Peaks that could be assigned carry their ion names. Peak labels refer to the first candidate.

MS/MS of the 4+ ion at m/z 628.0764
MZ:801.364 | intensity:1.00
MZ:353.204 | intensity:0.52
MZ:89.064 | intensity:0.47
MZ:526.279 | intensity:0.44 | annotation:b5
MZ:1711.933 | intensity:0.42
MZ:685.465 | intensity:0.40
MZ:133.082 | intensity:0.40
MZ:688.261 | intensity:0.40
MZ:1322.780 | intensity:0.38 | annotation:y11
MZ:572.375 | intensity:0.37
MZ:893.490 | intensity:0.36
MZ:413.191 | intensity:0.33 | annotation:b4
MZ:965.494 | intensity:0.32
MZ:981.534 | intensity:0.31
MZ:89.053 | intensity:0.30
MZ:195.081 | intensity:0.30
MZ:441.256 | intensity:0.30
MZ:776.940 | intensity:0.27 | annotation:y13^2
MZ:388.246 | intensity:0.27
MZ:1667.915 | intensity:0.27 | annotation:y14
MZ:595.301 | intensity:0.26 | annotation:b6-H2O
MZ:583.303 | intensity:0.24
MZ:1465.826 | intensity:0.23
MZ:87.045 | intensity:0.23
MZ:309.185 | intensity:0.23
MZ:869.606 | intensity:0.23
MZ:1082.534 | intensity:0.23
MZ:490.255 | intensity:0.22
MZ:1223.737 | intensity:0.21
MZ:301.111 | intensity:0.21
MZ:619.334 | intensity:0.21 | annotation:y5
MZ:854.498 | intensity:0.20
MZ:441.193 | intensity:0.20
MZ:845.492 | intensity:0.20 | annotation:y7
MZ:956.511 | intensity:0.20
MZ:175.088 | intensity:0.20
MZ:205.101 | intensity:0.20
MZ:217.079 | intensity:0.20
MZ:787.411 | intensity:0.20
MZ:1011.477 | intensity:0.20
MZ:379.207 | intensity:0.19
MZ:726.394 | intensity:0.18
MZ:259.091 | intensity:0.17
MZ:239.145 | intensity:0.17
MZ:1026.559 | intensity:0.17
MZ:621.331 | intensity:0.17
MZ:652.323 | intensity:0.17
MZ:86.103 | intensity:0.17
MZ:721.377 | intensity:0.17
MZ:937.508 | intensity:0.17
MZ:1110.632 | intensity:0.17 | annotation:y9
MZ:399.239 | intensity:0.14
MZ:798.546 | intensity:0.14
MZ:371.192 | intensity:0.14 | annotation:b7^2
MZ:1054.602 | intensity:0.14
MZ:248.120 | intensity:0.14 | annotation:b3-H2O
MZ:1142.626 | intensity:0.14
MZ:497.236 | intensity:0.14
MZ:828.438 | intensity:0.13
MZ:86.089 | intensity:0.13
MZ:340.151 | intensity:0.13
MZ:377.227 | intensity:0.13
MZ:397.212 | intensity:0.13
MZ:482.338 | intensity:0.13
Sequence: GHAFLSQTDTEVIAH[Carbamidomethyl]LLEETLK - speculative
Precursor neutral mass: 2508.276 Da

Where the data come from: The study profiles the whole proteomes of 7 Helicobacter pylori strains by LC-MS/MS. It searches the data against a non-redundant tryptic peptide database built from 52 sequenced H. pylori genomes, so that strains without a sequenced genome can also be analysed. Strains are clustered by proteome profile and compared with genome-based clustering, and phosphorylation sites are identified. Sample conditions: organism: Helicobacter pylori. Digestion protease: trypsin.